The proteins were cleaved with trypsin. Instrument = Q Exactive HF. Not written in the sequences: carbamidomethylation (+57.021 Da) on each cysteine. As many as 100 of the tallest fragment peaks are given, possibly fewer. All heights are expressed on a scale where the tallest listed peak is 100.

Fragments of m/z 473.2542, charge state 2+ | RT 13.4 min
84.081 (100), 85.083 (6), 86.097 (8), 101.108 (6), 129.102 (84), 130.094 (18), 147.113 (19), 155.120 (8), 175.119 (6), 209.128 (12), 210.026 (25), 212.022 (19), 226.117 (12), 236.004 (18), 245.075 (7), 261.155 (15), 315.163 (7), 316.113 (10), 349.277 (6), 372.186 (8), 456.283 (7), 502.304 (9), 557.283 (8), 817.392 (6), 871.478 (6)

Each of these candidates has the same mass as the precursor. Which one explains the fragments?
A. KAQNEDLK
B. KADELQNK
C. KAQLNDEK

Best fit: B

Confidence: very high, 99%
Annotation: immonium K-NH3 84.081 | y1-H2O 129.102 | y1 147.113 | y2 261.155 | y4 502.304 | immonium L/I 86.097 | b5 557.283 | y3-NH3 372.186 | b3 315.163 | a1 101.108 | y7 817.392 | immonium K-NH3 13C 85.083